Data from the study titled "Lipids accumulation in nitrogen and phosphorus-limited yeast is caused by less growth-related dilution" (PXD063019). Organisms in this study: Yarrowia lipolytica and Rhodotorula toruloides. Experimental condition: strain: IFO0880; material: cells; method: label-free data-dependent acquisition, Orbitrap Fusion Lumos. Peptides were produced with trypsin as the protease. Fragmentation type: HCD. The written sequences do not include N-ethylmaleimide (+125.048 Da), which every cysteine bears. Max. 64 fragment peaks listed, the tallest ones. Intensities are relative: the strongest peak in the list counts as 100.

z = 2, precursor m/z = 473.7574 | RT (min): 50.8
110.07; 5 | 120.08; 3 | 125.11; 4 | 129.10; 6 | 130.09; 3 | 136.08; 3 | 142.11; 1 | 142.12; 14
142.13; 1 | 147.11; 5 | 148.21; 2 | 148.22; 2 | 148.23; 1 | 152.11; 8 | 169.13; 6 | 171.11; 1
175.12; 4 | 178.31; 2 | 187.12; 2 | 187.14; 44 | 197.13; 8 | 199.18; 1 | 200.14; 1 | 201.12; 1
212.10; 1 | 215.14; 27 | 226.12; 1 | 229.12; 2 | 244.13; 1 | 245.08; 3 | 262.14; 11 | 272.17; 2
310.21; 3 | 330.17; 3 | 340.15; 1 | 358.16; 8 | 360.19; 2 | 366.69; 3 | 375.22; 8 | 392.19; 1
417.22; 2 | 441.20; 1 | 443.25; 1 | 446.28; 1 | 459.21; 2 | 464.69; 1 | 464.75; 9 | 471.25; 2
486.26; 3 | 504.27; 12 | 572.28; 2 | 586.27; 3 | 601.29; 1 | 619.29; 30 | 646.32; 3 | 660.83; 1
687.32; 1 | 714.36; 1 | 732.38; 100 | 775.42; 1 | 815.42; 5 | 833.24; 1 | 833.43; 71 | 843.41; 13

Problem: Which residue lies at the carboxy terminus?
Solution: Residue: lysine (K).

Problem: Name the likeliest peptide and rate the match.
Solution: LTLDELDK (confidence 0.99)

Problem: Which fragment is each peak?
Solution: 129.10 (y1-H2O); 130.09 (y1-NH3); 147.11 (y1); 187.14 (a2); 197.13 (b2-H2O); 201.12 (int LD-CO); 215.14 (b2); 229.12 (int LD); 244.13 (y2-H2O); 245.08 (int DE); 262.14 (y2); 310.21 (b3-H2O); 330.17 (int TLD); 340.15 (int LDE-H2O); 358.16 (int LDE); 366.69 (y6^2+); 375.22 (y3); 417.22 (y7^2+); 443.25 (b4); 459.21 (int TLDE); 464.75 (precursor-H2O^2+); 471.25 (int LDEL); 486.26 (y4-H2O); 504.27 (y4); 601.29 (y5-H2O); 619.29 (y5); 732.38 (y6); 815.42 (y7-H2O); 833.43 (y7)